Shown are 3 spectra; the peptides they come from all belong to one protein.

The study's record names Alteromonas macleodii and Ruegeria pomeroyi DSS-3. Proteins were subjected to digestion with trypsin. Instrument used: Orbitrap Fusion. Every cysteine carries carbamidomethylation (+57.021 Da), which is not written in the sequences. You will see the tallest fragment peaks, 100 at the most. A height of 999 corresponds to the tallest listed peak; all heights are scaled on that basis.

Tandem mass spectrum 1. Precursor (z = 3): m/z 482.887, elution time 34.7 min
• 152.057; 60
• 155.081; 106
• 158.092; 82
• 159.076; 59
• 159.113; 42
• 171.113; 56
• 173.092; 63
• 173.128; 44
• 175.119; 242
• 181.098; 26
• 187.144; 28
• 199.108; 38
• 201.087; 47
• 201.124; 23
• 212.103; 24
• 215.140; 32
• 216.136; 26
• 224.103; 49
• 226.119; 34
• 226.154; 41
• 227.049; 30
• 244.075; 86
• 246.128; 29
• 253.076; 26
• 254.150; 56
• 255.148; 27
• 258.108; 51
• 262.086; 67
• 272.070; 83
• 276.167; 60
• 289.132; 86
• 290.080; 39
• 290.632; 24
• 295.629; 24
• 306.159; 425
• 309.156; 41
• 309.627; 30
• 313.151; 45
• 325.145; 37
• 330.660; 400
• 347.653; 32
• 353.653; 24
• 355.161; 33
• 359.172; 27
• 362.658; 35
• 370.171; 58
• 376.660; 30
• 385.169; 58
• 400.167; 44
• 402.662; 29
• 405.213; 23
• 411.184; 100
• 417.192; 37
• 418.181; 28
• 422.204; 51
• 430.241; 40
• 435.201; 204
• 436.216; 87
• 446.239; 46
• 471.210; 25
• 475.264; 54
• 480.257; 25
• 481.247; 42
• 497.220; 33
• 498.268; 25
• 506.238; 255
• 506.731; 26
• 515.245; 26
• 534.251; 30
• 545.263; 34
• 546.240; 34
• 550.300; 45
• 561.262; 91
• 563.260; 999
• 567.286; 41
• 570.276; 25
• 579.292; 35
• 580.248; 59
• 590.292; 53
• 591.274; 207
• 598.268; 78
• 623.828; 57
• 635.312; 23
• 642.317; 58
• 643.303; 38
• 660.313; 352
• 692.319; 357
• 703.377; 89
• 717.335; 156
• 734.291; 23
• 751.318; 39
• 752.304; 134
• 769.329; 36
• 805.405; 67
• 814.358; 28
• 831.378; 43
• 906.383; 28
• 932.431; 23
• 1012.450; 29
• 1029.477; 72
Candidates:
* ECKPTNGPGAEMR - confident, 99%
Fragment matches: [(175.119, "y1"), (306.159, "y2"), (435.201, "y3"), (506.238, "y4"), (563.260, "y5"), (660.313, "y6"), (330.660, "y6++"), (717.335, "y7"), (359.172, "y7++"), (831.378, "y8"), (932.431, "y9"), (1029.477, "y10"), (515.245, "y10++"), (579.292, "y11++"), (290.080, "b2"), (471.210, "b9++"), (1012.450, "b10"), (506.731, "b10++"), (158.092, "y1-NH3"), (289.132, "y2-NH3"), (417.192, "y3-H2O"), (814.358, "y8-NH3"), (272.070, "b2-H2O"), (400.167, "b3-H2O"), (497.220, "b4-H2O"), (598.268, "b5-H2O"), (769.329, "b7-H2O"), (385.169, "b7-H2O++"), (262.086, "a2"), (155.081, "int(GP)"), (171.113, "int(PT-CO)"), (173.092, "int(AE-CO)"), (181.098, "int(PT-H2O)"), (199.108, "int(PT)"), (201.087, "int(AE)"), (212.103, "int(GPG)"), (226.119, "int(PGA)"), (226.154, "int(KP)"), (258.108, "int(GAE)"), (313.151, "int(PTN)"), (355.161, "int(PGAE)"), (370.171, "int(PTNG)")]
Probably mixed in: ASITGEETR/2 at m/z 482.24, with b2 159.076, y2 276.167, y4 534.251, y5 591.274, y6 692.319, y7 805.405

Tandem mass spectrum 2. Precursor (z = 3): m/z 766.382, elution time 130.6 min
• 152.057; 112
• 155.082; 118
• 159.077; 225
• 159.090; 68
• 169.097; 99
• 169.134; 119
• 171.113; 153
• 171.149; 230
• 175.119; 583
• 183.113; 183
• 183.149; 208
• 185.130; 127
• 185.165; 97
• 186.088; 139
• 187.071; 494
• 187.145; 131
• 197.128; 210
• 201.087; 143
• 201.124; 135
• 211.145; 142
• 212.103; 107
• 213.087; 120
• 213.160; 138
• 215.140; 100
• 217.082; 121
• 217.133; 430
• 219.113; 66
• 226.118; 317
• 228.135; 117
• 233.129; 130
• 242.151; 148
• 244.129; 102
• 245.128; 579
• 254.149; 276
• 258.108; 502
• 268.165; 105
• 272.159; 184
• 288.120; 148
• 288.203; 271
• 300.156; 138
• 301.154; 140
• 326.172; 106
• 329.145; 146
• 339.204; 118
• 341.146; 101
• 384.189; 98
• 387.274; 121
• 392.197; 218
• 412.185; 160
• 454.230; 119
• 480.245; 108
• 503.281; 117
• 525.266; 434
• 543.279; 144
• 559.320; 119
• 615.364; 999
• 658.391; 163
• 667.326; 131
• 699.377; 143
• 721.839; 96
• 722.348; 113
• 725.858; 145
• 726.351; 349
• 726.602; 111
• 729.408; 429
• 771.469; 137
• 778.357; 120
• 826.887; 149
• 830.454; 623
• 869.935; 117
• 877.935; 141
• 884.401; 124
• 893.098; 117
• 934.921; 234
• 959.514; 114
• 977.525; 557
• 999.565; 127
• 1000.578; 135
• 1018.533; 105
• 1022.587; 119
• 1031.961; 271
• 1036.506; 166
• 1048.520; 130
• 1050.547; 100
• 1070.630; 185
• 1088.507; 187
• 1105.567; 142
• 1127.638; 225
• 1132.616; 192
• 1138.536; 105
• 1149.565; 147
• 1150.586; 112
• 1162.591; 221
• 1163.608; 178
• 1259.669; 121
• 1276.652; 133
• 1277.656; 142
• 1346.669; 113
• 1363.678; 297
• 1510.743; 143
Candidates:
* GEAATLPFFSNGQFTNPMVLR - confident, 99%
Fragment matches: [(175.119, "y1"), (288.203, "y2"), (387.274, "y3"), (615.364, "y5"), (729.408, "y6"), (830.454, "y7"), (977.525, "y8"), (1162.591, "y10"), (1276.652, "y11"), (1363.678, "y12"), (1510.743, "y13"), (877.935, "y15++"), (187.071, "b2"), (258.108, "b3"), (329.145, "b4"), (543.279, "b6"), (959.514, "y8-H2O"), (412.185, "b5-H2O"), (525.266, "b6-H2O"), (159.077, "a2"), (226.118, "int(AAT-H2O)"), (244.129, "int(AAT)"), (392.197, "int(PFF)"), (1277.656, "y11 M+1")]

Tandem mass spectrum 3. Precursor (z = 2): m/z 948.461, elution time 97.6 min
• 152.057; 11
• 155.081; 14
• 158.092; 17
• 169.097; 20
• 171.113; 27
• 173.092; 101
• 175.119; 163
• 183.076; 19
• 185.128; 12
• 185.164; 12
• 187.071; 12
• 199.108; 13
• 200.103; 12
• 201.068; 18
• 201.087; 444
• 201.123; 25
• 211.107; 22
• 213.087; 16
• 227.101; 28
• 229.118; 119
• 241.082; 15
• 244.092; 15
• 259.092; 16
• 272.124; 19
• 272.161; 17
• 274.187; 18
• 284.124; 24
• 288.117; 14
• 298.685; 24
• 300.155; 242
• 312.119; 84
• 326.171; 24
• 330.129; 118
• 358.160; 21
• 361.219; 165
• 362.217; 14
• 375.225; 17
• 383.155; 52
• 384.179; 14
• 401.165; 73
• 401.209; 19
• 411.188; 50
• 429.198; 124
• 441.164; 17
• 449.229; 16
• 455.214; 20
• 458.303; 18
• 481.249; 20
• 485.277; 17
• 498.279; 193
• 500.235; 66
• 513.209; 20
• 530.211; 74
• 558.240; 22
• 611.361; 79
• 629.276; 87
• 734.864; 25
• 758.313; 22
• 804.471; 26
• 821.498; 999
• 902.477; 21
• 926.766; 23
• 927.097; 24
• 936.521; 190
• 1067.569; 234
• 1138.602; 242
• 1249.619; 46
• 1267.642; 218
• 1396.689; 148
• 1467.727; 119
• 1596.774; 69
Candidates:
* AEVEAEEAMDPLLHSVR - confident, 99%
Fragment matches: [(175.119, "y1"), (274.187, "y2"), (361.219, "y3"), (498.279, "y4"), (611.361, "y5"), (821.498, "y7"), (936.521, "y8"), (1067.569, "y9"), (1138.602, "y10"), (1267.642, "y11"), (1396.689, "y12"), (1467.727, "y13"), (1596.774, "y14"), (201.087, "b2"), (300.155, "b3"), (429.198, "b4"), (500.235, "b5"), (629.276, "b6"), (758.313, "b7"), (158.092, "y1-NH3"), (481.249, "y4-NH3"), (804.471, "y7-NH3"), (183.076, "b2-H2O"), (411.188, "b4-H2O"), (173.092, "a2"), (272.161, "a3"), (201.123, "int(EV-CO)"), (211.107, "int(EV-H2O)"), (213.087, "int(DP)"), (229.118, "int(EV)"), (241.082, "int(EE-H2O)"), (259.092, "int(EE)"), (312.119, "int(EAE-H2O)"), (326.171, "int(DPL)"), (330.129, "int(EAE)"), (358.160, "int(EVE)"), (401.165, "int(AEEA)")]

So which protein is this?
2-oxoglutarate dehydrogenase E1 component (SPO0585, Q5LVW0, Ruegeria pomeroyi).

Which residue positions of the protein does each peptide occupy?
AEVEAEEAMDPLLHSVR (308-324), ECKPTNGPGAEMR (377-389), GEAATLPFFSNGQFTNPMVLR (496-516).

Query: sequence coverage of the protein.
Sequence coverage is 7% (51 of 740 residues).